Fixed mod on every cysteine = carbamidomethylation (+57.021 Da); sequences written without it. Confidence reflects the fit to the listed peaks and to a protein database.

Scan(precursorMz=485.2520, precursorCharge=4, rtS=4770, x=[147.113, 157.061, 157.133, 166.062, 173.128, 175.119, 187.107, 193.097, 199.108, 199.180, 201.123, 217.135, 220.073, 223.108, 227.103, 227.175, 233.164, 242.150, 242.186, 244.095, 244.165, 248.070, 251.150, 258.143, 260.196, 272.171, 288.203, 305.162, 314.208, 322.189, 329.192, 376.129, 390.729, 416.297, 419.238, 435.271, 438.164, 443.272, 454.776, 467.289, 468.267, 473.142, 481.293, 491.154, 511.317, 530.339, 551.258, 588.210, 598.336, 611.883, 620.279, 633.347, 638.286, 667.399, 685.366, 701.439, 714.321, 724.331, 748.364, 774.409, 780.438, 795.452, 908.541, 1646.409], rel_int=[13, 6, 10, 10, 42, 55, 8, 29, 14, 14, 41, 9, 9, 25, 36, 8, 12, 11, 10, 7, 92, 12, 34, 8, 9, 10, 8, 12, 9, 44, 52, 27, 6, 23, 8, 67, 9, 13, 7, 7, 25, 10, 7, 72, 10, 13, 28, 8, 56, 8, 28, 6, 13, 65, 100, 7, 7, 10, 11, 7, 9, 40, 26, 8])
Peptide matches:
1) CSQDPESLLLQHNLRK - 0.99
Theoretical neutral mass: 1936.9789 Da; Error: -0.0 ppm; Explained intensity: 24%; Measured neutral mass: 1936.979 Da
Peak annotations: 491.154 b4 | 667.399 y5 | 795.452 y6 | 376.129 b3 | 908.541 y7 | 416.297 y3 | 147.113 y1 | 530.339 y4 | 248.070 b2 | 511.317 y8++ | 473.142 b4-H2O | 314.208 int(SLL) | 220.073 a2 | 588.210 b5 | 454.776 y7++

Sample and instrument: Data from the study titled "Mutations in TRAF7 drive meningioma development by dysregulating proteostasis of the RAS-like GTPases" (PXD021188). Sample species: Homo sapiens. Tryptic digests of meningeal cells; about 3 µg peptides on an Ultimate 3000 RSLCnano with in-house C18 column and 140 min gradient, coupled to a Q Exactive HF; data-dependent top-16 acquisition, positive mode, HCD. Digestion: trypsin. The spectra were recorded on Q Exactive HF.